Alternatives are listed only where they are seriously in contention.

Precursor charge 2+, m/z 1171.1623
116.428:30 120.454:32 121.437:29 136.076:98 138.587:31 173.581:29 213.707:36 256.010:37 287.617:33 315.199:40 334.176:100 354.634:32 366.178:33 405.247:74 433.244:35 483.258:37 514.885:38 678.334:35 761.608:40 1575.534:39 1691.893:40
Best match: VGLYIPGGTAVLPSTALM(+15.99)LGVPAK 0.60 / anything else 0.40
Measured neutral mass: 2340.310 Da
What each peak is:
| m/z | ion |
|---|---|
| 315.199 | y3 |
| 433.244 | b4 |
| 405.247 | a4 |
| 136.076 | imm. Y |

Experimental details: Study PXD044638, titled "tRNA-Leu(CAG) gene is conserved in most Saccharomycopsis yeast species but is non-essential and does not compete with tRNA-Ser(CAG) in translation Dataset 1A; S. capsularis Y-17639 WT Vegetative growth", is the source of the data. Source organism: Saccharomycopsis capsularis. Cells scraped from plates, lysed and digested with LysC/trypsin using Preomics iST kit, with or without iST column fractionation; C18 nanoLC (60 or 180 min gradient) on Q Exactive, data-dependent top-12 HCD. Experimental condition: strain: NRRL Y-17639; genotype: wild type; material: cells; medium: YPD agar; time: vegetative growth, 3 days. The enzyme used for digestion was trypsin. Measurements were performed with Q Exactive as the instrument. Where isotope peaks gave a fragment's charge, it was converted to its singly charged m/z.